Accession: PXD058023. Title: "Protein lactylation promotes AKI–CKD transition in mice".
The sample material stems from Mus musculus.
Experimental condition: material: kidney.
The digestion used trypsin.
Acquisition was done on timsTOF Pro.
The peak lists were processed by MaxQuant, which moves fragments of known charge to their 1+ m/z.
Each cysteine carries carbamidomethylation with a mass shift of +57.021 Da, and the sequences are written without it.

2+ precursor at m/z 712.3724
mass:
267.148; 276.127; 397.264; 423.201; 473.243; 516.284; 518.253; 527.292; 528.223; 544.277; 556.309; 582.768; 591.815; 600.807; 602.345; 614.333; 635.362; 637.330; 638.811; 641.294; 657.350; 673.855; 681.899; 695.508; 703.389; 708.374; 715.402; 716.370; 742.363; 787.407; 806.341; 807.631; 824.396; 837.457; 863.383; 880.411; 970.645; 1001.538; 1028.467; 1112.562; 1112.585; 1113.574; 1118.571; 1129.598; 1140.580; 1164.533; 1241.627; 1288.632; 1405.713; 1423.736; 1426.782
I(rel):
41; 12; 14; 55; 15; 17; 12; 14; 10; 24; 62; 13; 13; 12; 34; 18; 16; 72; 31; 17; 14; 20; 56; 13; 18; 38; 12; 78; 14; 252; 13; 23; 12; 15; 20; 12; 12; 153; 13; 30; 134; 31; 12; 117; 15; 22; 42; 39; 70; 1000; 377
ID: FFQK[hydroxyisobutyryl]ADGFHLK
Confidence: 90%
Close rivals: none in contention
Modified residues: hydroxyisobutyrylation on K4; Formula: C69H98N16O17; Calculated mass: 1422.7296 Da; Precursor mass error: +0.5 ppm; Bonds covered: 6 of 10; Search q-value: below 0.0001; Order not shown by the fragments: D6-G7, F8-H9, L10-K11
Interpreted peaks: 267.148 [a2]; 423.201 [b3]; 527.292 [y4-NH3]; 582.768 [b9(2+)]; 637.330 [b4]; 708.374 [b5]; 716.370 [y6]; 787.407 [y7]; 863.383 [b7-NH3]; 880.411 [b7]; 1001.538 [y8]; 1112.585 [y9-NH3]; 1129.598 [y9]; 1164.533 [b9]; 1423.736 [precursor]